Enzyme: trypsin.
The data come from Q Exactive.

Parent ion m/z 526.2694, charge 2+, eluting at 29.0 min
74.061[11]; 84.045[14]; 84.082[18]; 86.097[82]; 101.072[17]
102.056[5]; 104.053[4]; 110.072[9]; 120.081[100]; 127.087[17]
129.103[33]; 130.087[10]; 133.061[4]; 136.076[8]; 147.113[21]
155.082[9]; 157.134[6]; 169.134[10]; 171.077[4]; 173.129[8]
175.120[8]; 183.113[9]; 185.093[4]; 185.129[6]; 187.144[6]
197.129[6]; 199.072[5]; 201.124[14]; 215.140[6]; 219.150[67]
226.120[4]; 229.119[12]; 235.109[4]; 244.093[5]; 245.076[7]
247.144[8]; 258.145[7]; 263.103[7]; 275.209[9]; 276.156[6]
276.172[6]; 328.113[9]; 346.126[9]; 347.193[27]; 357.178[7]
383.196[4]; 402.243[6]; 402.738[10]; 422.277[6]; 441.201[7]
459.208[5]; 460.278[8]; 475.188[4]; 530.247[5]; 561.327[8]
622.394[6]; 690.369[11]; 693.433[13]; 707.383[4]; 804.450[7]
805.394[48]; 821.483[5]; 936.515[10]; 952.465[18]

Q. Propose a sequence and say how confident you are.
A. VFDETIAEK
Est. probability: 99%

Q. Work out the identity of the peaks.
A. y1 +K = 147.11; y2 +E = 276.16; y3 +A = 347.19; y4 +I = 460.28; y5 +T = 561.33; y6 +E = 690.37; y7 +D = 805.39; y8 +F = 952.47; b2 +VF = 247.14; y1-H2O = 129.10; y1-NH3 = 130.09; y2-H2O = 258.15; a2 = 219.15; internal IA-CO = 157.13; internal IA = 185.13; internal TI-CO = 187.14; internal TI-H2O = 197.13; internal TI = 215.14; internal FD-CO = 235.11; internal DE = 245.08; internal FD = 263.10; internal DET-H2O = 328.11; internal DET = 346.13; internal DETI = 459.21; immonium T = 74.06; immonium E-H2O = 84.05; immonium K-NH3 = 84.08; immonium L/I = 86.10; immonium E = 102.06; immonium F = 120.08